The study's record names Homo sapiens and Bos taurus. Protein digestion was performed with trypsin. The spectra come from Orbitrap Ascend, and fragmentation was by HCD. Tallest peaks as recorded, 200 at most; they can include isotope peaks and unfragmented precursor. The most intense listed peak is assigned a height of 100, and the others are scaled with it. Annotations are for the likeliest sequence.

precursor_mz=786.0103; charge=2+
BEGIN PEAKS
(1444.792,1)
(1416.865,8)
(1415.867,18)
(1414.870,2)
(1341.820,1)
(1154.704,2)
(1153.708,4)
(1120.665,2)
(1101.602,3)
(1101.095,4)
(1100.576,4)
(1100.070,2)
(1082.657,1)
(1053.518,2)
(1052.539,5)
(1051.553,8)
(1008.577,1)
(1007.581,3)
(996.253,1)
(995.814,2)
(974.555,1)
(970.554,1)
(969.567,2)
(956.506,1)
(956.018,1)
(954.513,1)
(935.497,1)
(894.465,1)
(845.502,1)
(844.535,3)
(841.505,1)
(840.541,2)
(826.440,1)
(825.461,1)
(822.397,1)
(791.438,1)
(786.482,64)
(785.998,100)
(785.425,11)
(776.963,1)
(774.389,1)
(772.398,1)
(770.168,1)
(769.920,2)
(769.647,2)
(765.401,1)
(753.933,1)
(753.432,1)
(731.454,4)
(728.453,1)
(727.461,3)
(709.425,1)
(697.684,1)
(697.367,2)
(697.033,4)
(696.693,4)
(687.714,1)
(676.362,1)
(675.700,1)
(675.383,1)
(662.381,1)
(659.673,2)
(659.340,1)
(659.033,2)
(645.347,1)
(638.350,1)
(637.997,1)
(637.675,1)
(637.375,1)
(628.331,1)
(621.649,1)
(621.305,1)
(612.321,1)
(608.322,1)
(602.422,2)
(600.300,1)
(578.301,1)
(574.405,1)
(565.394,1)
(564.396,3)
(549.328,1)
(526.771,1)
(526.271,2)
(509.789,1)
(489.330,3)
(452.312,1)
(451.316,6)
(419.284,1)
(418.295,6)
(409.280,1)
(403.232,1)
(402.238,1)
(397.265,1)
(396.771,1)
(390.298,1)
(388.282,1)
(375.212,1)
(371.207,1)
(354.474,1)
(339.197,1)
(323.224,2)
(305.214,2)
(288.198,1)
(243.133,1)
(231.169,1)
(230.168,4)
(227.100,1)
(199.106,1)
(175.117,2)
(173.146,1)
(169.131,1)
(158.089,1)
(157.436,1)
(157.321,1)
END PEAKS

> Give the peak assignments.
390.298 a1, 418.295 b1, 451.316 y1, 489.330 b2, 564.396 y2, 565.394 y2 isotope, 602.422 b3, 727.461 y3, 731.454 b4, 785.998 p 2+, 840.541 y4, 844.535 b5, 1082.657 y6, 1120.665 b7, 1153.708 y7, 1154.704 y7 isotope

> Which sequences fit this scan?
(+304.21)-IAIEIYLK(+304.21)
Estimated probability: 90%

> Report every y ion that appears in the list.
y1, y2, y3, y4, y6 and y7.

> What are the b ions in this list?
b1, b2, b3, b4, b5 and b7.

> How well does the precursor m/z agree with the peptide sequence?
Against the calculated m/z of 786.0068, the error is +4.4 ppm.